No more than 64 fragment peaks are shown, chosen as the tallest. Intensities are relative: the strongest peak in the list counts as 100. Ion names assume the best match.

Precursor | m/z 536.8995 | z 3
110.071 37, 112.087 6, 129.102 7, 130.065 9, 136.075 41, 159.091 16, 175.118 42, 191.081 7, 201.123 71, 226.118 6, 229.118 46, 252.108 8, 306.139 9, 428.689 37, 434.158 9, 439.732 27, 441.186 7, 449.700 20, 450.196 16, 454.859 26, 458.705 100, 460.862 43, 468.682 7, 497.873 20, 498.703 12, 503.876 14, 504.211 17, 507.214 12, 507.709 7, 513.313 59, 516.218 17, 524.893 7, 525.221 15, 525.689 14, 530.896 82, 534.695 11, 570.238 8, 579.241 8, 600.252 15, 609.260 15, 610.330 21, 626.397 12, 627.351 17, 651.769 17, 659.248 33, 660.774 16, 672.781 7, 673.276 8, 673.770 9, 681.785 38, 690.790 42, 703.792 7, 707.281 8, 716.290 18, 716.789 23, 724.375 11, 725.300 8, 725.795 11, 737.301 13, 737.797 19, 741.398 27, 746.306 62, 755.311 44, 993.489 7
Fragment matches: 110.071 is imm H; 112.087 is imm R-NH3; 136.075 is imm Y; 159.091 is imm W; 175.118 is y1; 201.123 is a2; 226.118 is internal-PQ; 229.118 is b2; 252.108 is internal-HN; 439.732 is y7 2+; 460.862 is y10 3+; 503.876 is y11 3+; 504.211 is y11 3+ isotope; 507.214 is y8-H2O 2+; 507.709 is y8-NH3 2+; 513.313 is y4; 516.218 is y8 2+; 530.896 is prec-H2O 3+; 600.252 is y9-H2O 2+; 609.260 is y9 2+; 610.330 is y5-NH3; 627.351 is y5; 681.785 is y10-H2O 2+; 690.790 is y10 2+; 724.375 is y6-NH3; 741.398 is y6; 746.306 is y11-H2O 2+; 755.311 is y11 2+
Peptide call: VEYWDHNNPQIR with a calcium ion in place of two protons (+37.947 Da); the site is not settled (prob. 90%)
Observed mass: 1607.677 Da

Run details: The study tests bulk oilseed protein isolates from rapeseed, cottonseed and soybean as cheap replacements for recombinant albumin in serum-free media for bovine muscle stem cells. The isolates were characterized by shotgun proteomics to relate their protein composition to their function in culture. The sample: organism: Brassica napus; material: rapeseed protein isolate; extract: alkaline extraction, acid precipitation, soluble at pH 7.2, ultrafiltration 3 kDa. The proteins had been digested by trypsin. Fragmentation by HCD; spectra measured on Orbitrap Exploris 480.